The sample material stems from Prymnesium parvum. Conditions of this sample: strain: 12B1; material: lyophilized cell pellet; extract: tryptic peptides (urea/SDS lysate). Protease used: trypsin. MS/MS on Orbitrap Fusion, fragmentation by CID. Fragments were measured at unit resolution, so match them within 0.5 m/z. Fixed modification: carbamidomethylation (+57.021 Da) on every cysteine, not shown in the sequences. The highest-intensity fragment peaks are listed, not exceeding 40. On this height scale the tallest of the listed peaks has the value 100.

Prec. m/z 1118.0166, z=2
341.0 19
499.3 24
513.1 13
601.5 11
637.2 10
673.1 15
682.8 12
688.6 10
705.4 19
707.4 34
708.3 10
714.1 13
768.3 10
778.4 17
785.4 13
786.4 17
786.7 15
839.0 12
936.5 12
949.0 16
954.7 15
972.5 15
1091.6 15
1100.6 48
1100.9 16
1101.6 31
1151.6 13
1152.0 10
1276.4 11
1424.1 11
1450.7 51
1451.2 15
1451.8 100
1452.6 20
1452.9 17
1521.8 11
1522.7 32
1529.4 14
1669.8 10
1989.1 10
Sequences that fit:
#1 LDAAQSQAPSDSGASAAASTEATK (0.90)
Mods: none
Molecular formula: C89H147N27O40
Precursor mass error: -5.0 ppm
Intensity explained: 27%
Bonds covered: 7 of 23
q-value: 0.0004
Observed mass: 2234.019 Da
Fragment matches: b5 (499.3); y7 (707.4); y7 isotope (708.3); b8-NH3 (768.3); y8 (778.4); b8 (785.4); y10 (936.5); y13 (1151.6); y16 (1450.7); y17 (1521.8); b19-NH3 (1669.8)